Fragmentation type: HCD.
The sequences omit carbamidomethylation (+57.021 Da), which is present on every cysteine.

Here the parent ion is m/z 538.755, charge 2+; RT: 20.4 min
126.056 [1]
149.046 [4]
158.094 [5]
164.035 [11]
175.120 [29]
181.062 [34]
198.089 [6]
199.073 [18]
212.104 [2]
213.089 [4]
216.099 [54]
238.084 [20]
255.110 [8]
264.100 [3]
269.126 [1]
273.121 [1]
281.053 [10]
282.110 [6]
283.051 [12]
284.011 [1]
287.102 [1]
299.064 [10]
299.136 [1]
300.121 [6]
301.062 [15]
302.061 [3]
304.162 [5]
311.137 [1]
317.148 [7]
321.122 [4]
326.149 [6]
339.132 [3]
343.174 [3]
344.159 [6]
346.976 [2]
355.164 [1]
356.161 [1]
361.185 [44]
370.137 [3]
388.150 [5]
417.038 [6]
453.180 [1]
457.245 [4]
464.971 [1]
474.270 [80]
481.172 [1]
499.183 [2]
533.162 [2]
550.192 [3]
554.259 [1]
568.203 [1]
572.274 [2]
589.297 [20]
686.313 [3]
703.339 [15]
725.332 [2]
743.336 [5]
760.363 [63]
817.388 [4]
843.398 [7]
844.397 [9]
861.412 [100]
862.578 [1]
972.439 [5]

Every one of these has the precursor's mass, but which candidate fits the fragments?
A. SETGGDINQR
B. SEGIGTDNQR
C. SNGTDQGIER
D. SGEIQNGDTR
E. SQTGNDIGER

Option E, SQTGNDIGER. Matched ions (b and y): 1 for A, 2 for B, 3 for C, 2 for D and 10 for E.

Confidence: firm
Peak assignments: 158.094: y1-NH3, 175.120: y1, 198.089: b2-H2O, 199.073: b2-NH3, 216.099: b2, 255.110: TGN-H2O internal, 273.121: TGN internal, 287.102: GND internal, 299.136: b3-H2O, 300.121: b3-NH3, 304.162: y2, 317.148: b3, 343.174: y3-H2O, 344.159: y3-NH3, 356.161: b4-H2O, 361.185: y3, 388.150: TGND internal, 457.245: y4-NH3, 474.270: y4, 572.274: y5-NH3, 589.297: y5, 686.313: y6-NH3, 703.339: y6, 743.336: y7-NH3, 760.363: y7, 843.398: y8-H2O, 861.412: y8, 972.439: y9-NH3